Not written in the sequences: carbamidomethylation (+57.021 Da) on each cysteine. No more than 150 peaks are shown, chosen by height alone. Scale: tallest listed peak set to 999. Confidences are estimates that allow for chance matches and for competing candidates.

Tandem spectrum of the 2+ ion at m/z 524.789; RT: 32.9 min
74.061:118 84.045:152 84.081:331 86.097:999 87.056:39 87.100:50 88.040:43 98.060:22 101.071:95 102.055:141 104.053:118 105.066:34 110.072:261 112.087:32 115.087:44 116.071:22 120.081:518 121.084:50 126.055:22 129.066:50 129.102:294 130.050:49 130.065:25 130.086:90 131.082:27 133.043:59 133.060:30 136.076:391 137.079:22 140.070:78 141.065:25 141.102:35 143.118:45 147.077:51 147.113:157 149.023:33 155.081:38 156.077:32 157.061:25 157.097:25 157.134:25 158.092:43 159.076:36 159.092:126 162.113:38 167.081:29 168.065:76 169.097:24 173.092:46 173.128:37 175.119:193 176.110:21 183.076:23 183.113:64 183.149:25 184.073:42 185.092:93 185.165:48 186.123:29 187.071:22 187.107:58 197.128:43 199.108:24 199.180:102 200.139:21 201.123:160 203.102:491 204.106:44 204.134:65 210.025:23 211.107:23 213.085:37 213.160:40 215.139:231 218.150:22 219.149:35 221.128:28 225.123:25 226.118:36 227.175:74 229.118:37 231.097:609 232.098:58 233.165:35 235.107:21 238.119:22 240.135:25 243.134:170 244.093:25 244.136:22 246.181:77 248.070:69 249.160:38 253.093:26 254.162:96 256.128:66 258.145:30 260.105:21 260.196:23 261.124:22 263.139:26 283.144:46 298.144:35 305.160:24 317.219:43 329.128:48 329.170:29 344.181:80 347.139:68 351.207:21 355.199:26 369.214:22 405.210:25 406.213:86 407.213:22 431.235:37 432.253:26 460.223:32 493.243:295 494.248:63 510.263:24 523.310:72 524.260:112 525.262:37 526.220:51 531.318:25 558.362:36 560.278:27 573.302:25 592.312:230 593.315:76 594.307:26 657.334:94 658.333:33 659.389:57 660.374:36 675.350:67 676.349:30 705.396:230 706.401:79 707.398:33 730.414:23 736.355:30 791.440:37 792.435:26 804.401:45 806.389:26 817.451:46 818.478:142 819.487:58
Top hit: TEILVSCVK
ID confidence: high
Modifications: only the fixed ones | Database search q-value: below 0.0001 | Residues the ladder does not order: T1-E2
Peak identities:
| m/z | ion |
|---|---|
| 147.113 | y1+ |
| 246.181 | y2+ |
| 406.213 | y3+ |
| 493.243 | y4+ |
| 592.312 | y5+ |
| 705.396 | y6+ |
| 818.478 | y7+ |
| 231.097 | b2+ |
| 344.181 | b3+ |
| 129.102 | y1-H2O+ |
| 130.086 | y1-NH3+ |
| 238.119 | y4-H2O++ |
| 213.085 | b2-H2O+ |
| 74.061 | a1+ |
| 203.102 | a2+ |
| 329.128 | int. VSC-H2O |
| 347.139 | int. VSC |
| 460.223 | int. LVSC |
| 84.045 | imm E-H2O |
| 84.081 | imm K-NH3 |
| 86.097 | imm L/I |
| 102.055 | imm E |
| 133.043 | imm C(cam) |
| 87.100 | imm L/I M+1 |
| 204.106 | a2+ M+1 |
| 407.213 | y3+ M+1 |
| 494.248 | y4+ M+1 |
| 593.315 | y5+ M+1 |
| 706.401 | y6+ M+1 |
| 707.398 | y6+ M+2 |
| 819.487 | y7+ M+1 |

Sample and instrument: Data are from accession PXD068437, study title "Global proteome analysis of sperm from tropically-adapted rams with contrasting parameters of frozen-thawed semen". Taxonomy: Ovis aries. Conditions of this sample: strain: hair sheep. Peptides were produced with trypsin as the protease. The mass spectrometer used for acquisition was Q Exactive Plus.